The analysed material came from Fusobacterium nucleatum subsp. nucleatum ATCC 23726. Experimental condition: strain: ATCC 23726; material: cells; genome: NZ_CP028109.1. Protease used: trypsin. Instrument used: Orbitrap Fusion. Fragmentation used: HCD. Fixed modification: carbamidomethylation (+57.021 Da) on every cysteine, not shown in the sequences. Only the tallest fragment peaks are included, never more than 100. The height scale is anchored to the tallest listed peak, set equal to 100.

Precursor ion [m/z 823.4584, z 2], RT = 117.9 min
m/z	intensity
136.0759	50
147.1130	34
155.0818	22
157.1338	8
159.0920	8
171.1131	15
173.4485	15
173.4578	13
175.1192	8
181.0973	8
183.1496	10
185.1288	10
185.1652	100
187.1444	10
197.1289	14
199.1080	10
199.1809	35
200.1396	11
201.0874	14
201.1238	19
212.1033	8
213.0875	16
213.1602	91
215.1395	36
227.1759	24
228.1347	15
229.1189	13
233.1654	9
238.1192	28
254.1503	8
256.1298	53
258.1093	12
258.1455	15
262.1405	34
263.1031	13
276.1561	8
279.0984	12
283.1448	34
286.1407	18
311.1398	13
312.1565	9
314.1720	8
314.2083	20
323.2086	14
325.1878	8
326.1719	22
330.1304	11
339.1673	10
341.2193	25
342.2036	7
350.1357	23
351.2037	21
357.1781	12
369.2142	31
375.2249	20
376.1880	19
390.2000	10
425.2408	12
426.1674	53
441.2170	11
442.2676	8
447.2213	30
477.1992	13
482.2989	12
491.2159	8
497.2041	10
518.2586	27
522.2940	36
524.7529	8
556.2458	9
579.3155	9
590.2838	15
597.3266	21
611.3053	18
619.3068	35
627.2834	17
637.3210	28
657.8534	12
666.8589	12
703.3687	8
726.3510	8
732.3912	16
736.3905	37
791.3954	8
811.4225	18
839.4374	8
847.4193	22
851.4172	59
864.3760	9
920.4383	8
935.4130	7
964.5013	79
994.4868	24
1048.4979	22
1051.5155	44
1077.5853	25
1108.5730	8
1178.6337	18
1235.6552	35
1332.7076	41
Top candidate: VITPGTIIDVDFLDK
Match probability: 99%
Elemental formula: C76H124N16O24; Calculated mass: 1644.8974 Da; Precursor mass error: +2.9 ppm; Share of listed intensity explained: 45%; Bond coverage: 13 of 14; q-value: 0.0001; Source protein: DNA mismatch repair protein MutS (mutS, Q8RFK2); Position in protein: 126-140
Annotated peaks:
* 185.1652 = a2
* 213.1602 = b2
* 964.5013 = y8
* 851.4172 = y7
* 256.1298 = TPG internal
* 1332.7076 = y12
* 736.3905 = y6
* 522.2940 = y4
* 1235.6552 = y11
* 619.3068 = y5-H2O
* 147.1130 = y1
* 262.1405 = y2
* 369.2142 = ITPG internal
* 238.1192 = TPG-H2O internal
* 637.3210 = y5
* 1077.5853 = y9
* 597.3266 = PGTIID internal
* 375.2249 = y3
* 314.2083 = b3
* 376.1880 = DFL internal
* 1178.6337 = y10
* 477.1992 = DVDF internal
* 666.8589 = y12++
* 482.2989 = PGTII internal
* 357.1781 = TPGT internal
* 657.8534 = y12-H2O++
* 330.1304 = DVD internal
* 491.2159 = DFLD internal
* 342.2036 = IID internal
Probably co-isolated: IAKEEGYEQIAELFDITAGNEK, charge 3, m/z 823.41; its peaks: b2 185.1288, y2 276.1561, y3 390.2000, b4 442.2676, y4 447.2213, y5 518.2586, y7 732.3912, b7 791.3954, y8 847.4193, b8 920.4383, y9 994.4868, b9 1048.4979